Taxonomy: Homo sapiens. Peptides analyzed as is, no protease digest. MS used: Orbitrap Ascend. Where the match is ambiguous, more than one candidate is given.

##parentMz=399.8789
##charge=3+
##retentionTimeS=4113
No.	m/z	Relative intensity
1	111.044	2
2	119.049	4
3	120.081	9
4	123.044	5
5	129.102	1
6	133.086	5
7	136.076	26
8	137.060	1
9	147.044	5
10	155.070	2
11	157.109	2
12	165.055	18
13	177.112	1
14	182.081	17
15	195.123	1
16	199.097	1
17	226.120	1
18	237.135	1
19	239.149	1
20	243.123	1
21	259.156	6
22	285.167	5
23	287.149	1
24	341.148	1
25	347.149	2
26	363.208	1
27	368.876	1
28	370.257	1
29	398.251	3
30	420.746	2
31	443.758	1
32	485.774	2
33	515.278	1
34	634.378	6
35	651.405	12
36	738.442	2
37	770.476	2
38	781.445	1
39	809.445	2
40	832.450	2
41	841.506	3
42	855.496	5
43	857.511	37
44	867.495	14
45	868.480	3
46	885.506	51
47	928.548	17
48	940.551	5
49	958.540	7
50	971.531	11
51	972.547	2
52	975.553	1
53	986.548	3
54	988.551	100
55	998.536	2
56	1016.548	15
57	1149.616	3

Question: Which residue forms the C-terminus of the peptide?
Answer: Residue: tyrosine (Y).

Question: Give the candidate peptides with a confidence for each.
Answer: {"RQLPRFSMY": 0.99}

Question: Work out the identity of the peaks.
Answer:
182.081 → y1 +Y
285.167 → b2 +RQ
398.251 → b3 +L
651.405 → b5 +PR
885.506 → b7 +FS
1016.548 → b8 +M
239.149 → b4-H2O 2+
634.378 → b5-NH3
781.445 → b6-NH3
867.495 → b7-H2O
868.480 → b7-NH3
998.536 → b8-H2O
370.257 → a3
857.511 → a7
988.551 → a8
120.081 → imm. F
136.076 → imm. Y

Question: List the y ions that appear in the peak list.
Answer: y1.

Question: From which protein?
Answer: BBSome complex member BBS2 (BBS2, Q9BXC9), residues 476 to 484.

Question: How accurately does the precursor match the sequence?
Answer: The calculated m/z is 399.8781, so the error is +2.0 ppm.